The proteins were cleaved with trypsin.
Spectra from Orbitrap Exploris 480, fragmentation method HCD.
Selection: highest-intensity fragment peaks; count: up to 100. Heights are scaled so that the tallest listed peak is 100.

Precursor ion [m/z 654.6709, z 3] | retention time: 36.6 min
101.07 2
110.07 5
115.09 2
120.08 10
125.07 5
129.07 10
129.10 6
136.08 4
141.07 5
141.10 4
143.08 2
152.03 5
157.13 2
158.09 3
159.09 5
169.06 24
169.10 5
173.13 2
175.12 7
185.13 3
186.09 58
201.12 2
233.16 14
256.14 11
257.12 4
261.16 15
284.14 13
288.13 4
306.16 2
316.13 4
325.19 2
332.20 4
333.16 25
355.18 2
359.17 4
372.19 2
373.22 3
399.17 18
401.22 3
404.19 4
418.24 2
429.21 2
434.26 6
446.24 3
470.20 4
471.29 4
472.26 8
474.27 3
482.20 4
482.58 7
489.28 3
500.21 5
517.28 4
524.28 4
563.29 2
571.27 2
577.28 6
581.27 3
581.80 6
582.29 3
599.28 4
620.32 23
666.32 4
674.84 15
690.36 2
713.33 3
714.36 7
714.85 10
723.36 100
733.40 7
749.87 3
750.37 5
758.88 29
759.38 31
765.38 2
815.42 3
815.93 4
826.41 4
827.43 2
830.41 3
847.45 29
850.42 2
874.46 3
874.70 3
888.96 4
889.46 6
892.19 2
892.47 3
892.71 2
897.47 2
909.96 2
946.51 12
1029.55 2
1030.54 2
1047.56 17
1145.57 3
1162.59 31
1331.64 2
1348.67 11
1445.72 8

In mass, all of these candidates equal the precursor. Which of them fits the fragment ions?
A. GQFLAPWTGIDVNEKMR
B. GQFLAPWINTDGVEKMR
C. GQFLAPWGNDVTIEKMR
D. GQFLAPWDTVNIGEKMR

Result: D, GQFLAPWDTVNIGEKMR.

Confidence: 99%
Explained peaks:
y(12)^2	723.36
b(2)	186.09
y(13)^2 iso1	759.38
y(10)	1162.59
y(7)	847.45
y(13)^2	758.88
b(3)	333.16
b(2)-17	169.06
y(5)	620.32
internal-PWD	399.17
y(9)	1047.56
internal-FL	261.16
y(11)^2	674.84
internal-FL-28	233.16
internal-PW	284.14
y(8)	946.51
internal-PW-28	256.14
y(11)	1348.67
y(12)-17^2	714.85
immonium F	120.08
y(12)	1445.72
y(6)	733.40
y(12)-18^2	714.36
y(1)	175.12
y(15)^2 iso1	889.46
y(10)^2	581.80
y(3)	434.26
immonium W	159.09
internal-AP	169.10
y(13)-17^2	750.37
y(15)^2	888.96
internal-AP-28	141.10
b(3)-17	316.13
y(14)^2 iso1	815.93
y(9)^2	524.28
b(5)	517.28
internal-APWD	470.20
internal-PWDTV	599.28
y(11)-17^2	666.32
internal-FLA	332.20
y(14)^2	815.42
a(5)	489.28
y(7)-17	830.41
b(4)	446.24
a(2)	158.09
internal-LA	185.13
a(4)	418.24
y(2)	306.16
y(4)	563.29
internal-TV	201.12
immonium Q	101.07
internal-LA-28	157.13
internal-TV-28	173.13
b(4)-17	429.21
internal-APW	355.18
y(11)-17	1331.64
y(9)-17	1030.54
y(9)-18	1029.55